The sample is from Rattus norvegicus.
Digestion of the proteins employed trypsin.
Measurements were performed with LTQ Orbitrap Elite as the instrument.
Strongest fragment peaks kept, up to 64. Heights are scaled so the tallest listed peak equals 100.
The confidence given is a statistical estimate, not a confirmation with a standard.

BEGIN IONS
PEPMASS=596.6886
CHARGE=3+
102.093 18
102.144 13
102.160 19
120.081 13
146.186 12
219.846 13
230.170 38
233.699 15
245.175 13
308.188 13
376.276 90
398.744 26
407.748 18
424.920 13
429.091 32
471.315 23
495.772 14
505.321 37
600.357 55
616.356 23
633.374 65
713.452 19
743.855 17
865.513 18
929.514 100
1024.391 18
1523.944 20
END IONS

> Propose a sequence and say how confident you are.
1) [+229.1629]-LQELTDLLQEK[+229.1629] (prob. 0.99)

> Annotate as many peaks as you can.
230.170: whole tag | 308.188: y3-H2O^2+ | 376.276: y1 | 471.315: b2 | 505.321: y2 | 600.357: b3 | 616.356: y3-NH3 | 633.374: y3 | 713.452: b4 | 929.514: b6

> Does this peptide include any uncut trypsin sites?
No.

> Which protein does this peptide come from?
E3 ubiquitin protein ligase (Rnf20, D3ZYQ9), residues 232 to 242; it is shared, with other genes numbering 1.

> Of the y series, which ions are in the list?
y1, y2 and y3.

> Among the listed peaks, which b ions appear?
b2, b3, b4 and b6.